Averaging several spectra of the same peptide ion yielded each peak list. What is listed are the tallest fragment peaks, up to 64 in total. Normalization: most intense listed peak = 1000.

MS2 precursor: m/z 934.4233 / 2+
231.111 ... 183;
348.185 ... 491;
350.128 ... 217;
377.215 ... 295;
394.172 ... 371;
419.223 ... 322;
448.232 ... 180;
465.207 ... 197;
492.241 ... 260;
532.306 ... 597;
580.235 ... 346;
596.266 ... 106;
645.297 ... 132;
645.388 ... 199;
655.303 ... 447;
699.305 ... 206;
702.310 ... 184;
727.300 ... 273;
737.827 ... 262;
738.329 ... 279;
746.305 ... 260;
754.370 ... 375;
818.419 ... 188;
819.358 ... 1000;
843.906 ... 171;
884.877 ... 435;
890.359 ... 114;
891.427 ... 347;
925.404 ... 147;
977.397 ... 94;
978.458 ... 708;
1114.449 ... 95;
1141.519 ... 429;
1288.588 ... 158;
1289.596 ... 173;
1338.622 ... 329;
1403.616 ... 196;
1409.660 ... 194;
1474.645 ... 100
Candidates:
1) VMYADFYSHVYDMVK - 0.99
Modifications: none
Explained intensity: 74%
Cleavages seen: 12 of 14
Residues whose order the peaks leave open: M13-K15
Annotation:
819.36 y13^2
978.46 y8
655.30 y5
884.88 y14^2
1141.52 y9
754.37 y6
394.17 b3
891.43 y7
580.24 b5
377.22 y3
738.33 y12^2 isotope
727.30 b6
737.83 y12^2
492.24 y4
746.31 b12^2
350.13 int(YAD)
699.31 a6
465.21 b4
1403.62 y11
702.31 y11^2
231.11 b2
1289.60 y10 isotope
1288.59 y10
925.40 precursor-H2O^2
890.36 b7
1474.65 y12
1114.45 b9
977.40 b8

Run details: Sample source (organism): Zea mays. Fragmentation | CID.